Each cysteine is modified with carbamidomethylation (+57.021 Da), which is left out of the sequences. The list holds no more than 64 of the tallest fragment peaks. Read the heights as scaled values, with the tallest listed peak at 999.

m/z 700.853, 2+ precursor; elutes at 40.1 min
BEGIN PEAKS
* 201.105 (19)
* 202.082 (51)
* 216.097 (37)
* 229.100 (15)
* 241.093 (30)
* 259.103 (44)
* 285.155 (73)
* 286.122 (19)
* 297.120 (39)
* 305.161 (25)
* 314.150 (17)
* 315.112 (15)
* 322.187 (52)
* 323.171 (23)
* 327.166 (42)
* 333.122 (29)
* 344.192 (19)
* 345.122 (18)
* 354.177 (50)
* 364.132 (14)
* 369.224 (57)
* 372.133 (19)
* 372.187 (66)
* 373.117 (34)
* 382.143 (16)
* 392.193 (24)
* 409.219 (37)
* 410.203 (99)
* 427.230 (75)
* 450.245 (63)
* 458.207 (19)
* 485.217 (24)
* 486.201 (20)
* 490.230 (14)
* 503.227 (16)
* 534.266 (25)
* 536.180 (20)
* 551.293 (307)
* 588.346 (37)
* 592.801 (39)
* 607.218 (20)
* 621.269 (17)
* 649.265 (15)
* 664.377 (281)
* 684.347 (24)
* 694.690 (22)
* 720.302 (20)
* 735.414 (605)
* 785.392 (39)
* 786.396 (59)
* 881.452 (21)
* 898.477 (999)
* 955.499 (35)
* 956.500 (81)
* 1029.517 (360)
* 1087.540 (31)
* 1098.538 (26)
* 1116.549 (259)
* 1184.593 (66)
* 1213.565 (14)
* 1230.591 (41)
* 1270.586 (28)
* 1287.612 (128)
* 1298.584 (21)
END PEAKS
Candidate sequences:
  LGNSMYAITQFR - 99%
Modified residues: none | Theoretical neutral mass: 1399.6918 Da | Bonds covered: 10 of 11 | Taxon: Chaetomium thermophilum | Neutral mass: 1399.691 Da | Order taken from the database: F11-R12
Fragment ions:
BEGIN PEAKS
* 201.105 (19) [unknown]
* 202.082 (51) [int NS]
* 216.097 (37) [unknown]
* 229.100 (15) [unknown]
* 241.093 (30) [int GNS-H2O]
* 259.103 (44) [int GNS]
* 285.155 (73) [b3]
* 286.122 (19) [unknown]
* 297.120 (39) [unknown]
* 305.161 (25) [y2-NH3]
* 314.150 (17) [unknown]
* 315.112 (15) [int NSM-H2O]
* 322.187 (52) [y2]
* 323.171 (23) [unknown]
* 327.166 (42) [unknown]
* 333.122 (29) [int NSM]
* 344.192 (19) [a4]
* 345.122 (18) [unknown]
* 354.177 (50) [b4-H2O]
* 364.132 (14) [int SMY-H2O]
* 369.224 (57) [unknown]
* 372.133 (19) [unknown]
* 372.187 (66) [b4]
* 373.117 (34) [unknown]
* 382.143 (16) [int SMY]
* 392.193 (24) [unknown]
* 409.219 (37) [unknown]
* 410.203 (99) [unknown]
* 427.230 (75) [unknown]
* 450.245 (63) [y3]
* 458.207 (19) [unknown]
* 485.217 (24) [b5-H2O]
* 486.201 (20) [b5-NH3]
* 490.230 (14) [unknown]
* 503.227 (16) [b5]
* 534.266 (25) [y4-NH3]
* 536.180 (20) [unknown]
* 551.293 (307) [y4]
* 588.346 (37) [unknown]
* 592.801 (39) [unknown]
* 607.218 (20) [unknown]
* 621.269 (17) [unknown]
* 649.265 (15) [b6-NH3]
* 664.377 (281) [y5]
* 684.347 (24) [unknown]
* 694.690 (22) [unknown]
* 720.302 (20) [b7-NH3]
* 735.414 (605) [y6]
* 785.392 (39) [unknown]
* 786.396 (59) [unknown]
* 881.452 (21) [y7-NH3]
* 898.477 (999) [y7]
* 955.499 (35) [unknown]
* 956.500 (81) [unknown]
* 1029.517 (360) [y8]
* 1087.540 (31) [unknown]
* 1098.538 (26) [y9-H2O]
* 1116.549 (259) [y9]
* 1184.593 (66) [unknown]
* 1213.565 (14) [y10-NH3]
* 1230.591 (41) [y10]
* 1270.586 (28) [y11-NH3]
* 1287.612 (128) [y11]
* 1298.584 (21) [unknown]
END PEAKS
Further peaks fit a co-eluting peptide: TNPMGITWEPPR [z=2] - 216.097 [b2] | 369.224 [y3] | 684.347 [y5] | 785.392 [y6] | 955.499 [y8]

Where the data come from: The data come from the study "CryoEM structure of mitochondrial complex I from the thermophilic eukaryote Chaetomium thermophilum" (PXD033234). This sample is of Thermochaetoides thermophila origin. Purified complex I reduced with TCEP, alkylated with IAA, digested on S-Trap, C18 desalted; nanoLC on 50 cm C18 column, 45 min gradient, Orbitrap Fusion Lumos data-dependent HCD. Recorded for this sample: material: purified mitochondrial complex I. Protein digestion was performed with trypsin. Spectra from Orbitrap Fusion Lumos, fragmentation method HCD.